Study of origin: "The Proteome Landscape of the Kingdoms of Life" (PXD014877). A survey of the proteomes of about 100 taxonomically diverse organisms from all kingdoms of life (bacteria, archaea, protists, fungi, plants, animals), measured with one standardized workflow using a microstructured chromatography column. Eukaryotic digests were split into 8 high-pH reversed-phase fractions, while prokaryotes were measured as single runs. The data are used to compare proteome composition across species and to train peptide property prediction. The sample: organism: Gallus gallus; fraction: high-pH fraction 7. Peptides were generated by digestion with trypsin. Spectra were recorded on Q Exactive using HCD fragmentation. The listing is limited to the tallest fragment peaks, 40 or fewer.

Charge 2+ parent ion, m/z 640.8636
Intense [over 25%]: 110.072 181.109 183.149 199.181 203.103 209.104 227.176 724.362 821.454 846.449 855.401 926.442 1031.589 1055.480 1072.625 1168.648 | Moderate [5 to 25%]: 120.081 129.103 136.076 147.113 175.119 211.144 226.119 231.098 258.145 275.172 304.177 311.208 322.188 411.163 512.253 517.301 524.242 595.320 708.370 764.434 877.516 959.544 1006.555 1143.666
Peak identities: {"110.072": "imm. H", "209.104": "b2", "1072.625": "y9", "181.109": "a2", "1143.666": "y10", "959.544": "y8", "764.434": "b7", "129.103": "y1-H2O", "258.145": "y2-NH3", "147.113": "y1", "304.177": "b3-H2O", "322.188": "b3", "275.172": "y2", "517.301": "y4", "877.516": "b8", "1006.555": "b9"}
Peptide call: HALSLLELEQK
Match confidence: 99%
Alternative assignments: none
Precursor mass error: -0.7 ppm
Explained intensity: 40%
Backbone bonds with an ion: 7 of 10
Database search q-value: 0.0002
From protein: Peroxisomal biogenesis factor 3 (PEX3, A0A8V0XIS4)
Measured neutral mass: 1279.713 Da
Order taken from the database: S4-E7